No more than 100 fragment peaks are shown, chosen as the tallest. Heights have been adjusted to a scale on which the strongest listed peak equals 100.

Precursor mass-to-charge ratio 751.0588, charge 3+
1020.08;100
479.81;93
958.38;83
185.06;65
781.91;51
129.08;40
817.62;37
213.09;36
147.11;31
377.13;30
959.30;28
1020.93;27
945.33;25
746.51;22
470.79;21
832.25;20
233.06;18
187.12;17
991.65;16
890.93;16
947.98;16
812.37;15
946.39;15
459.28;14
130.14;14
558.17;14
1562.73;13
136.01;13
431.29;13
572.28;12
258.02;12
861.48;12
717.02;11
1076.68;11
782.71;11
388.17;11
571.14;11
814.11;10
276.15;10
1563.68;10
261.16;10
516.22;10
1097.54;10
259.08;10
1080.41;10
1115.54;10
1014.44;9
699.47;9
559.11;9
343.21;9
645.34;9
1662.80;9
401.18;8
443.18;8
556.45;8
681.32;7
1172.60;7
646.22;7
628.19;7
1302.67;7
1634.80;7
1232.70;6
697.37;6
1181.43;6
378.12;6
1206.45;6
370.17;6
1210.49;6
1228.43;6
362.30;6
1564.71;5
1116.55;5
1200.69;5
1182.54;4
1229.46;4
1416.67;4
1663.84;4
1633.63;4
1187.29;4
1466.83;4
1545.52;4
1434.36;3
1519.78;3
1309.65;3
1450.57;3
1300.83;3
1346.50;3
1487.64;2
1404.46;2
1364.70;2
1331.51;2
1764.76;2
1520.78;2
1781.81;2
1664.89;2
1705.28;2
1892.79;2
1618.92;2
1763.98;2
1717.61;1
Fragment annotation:
129.08,y1-H2O+
147.11,y1+
185.06,a2+
213.09,b2+
258.02,y2-H2O+
276.15,y2+
377.13,y3+
378.12,y3+ isotope
443.18,a5+
459.28,y4-NH3+
558.17,b11++
572.28,y5-NH3+
781.91,y13++
817.62,y14++
832.25,b15++
890.93,y15++
947.98,y16++
991.65,y17++
1020.08,y18++
1076.68,y19++
1097.54,b11-H2O+
1115.54,b11+
1116.55,b11+ isotope
1364.70,y11+
1562.73,y13+
1563.68,y13+ isotope
1633.63,y14+
1662.80,b15+
1663.84,b15+ isotope
Sequence: VIGSNFAPTVERDEFLVTEK, 99%
Formula: C101H159N25O33 | Precursor mass error: +0.6 ppm | Backbone bonds with an ion: 13 of 19 | Neutral mass: 2250.155 Da

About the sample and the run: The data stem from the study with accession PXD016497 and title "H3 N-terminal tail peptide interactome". Derived from Xenopus laevis. The proteins were cleaved with trypsin. Acquisition details: instrument Orbitrap Fusion, fragmentation HCD. MS2 resolution: low (0.5 m/z tolerance).